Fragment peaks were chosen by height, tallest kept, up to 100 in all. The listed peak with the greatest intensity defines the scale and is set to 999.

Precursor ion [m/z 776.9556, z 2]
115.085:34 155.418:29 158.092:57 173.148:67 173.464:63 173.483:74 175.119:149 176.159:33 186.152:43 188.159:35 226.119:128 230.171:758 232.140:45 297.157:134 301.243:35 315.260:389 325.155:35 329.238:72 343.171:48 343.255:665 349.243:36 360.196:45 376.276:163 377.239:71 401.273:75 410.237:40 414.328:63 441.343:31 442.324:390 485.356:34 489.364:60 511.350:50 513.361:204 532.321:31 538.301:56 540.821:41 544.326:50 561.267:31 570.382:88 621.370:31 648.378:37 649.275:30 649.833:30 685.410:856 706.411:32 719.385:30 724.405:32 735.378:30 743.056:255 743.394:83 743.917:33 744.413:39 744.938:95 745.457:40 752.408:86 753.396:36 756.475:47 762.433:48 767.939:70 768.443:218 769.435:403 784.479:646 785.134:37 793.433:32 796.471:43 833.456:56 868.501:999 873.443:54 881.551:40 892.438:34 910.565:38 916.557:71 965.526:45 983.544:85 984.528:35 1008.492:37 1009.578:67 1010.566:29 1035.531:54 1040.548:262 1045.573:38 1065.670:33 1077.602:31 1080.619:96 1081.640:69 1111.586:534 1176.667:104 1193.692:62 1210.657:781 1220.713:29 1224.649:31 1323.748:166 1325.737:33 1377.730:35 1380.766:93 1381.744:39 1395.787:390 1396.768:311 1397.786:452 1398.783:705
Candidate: [+229.1629]-IVAGDVPQALQGR
Probability: 99%
Other contenders: none in contention
Mods: a TMT 6/10/11-plex tag on the N-terminus
Chemical formula: C65[13C]4H118N19[15N]O20
Calculated mass: 1551.8936 Da
Precursor mass error: +2.0 ppm
Cleavages seen: 11 of 12
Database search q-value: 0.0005
Protein's organism: Chlamydomonas reinhardtii
Assigned peaks: [(868.501, "y8"), (685.410, "b5"), (1210.657, "y12"), (230.171, "cleaved tag"), (343.255, "b1"), (784.479, "b6"), (1111.586, "y11"), (769.435, "y7"), (442.324, "b2"), (315.260, "a1"), (1040.548, "y10"), (768.443, "prec-NH3++"), (513.361, "b3"), (175.119, "y1"), (297.157, "internal PQA"), (226.119, "internal PQ"), (1080.619, "b9"), (570.382, "b4"), (752.408, "y7-NH3"), (1009.578, "b8"), (414.328, "a2"), (158.092, "y1-NH3"), (538.301, "internal PQALQ"), (544.326, "y5"), (343.171, "y3-NH3"), (232.140, "y2"), (360.196, "y3"), (965.526, "y9-H2O")]

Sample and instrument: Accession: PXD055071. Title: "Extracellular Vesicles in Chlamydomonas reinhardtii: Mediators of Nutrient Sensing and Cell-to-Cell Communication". Species: Chlamydomonas reinhardtii. Conditions of this sample: material: extracellular vesicles from culture medium. Digestion: trypsin. Fragmentation: HCD; instrument: Orbitrap Fusion.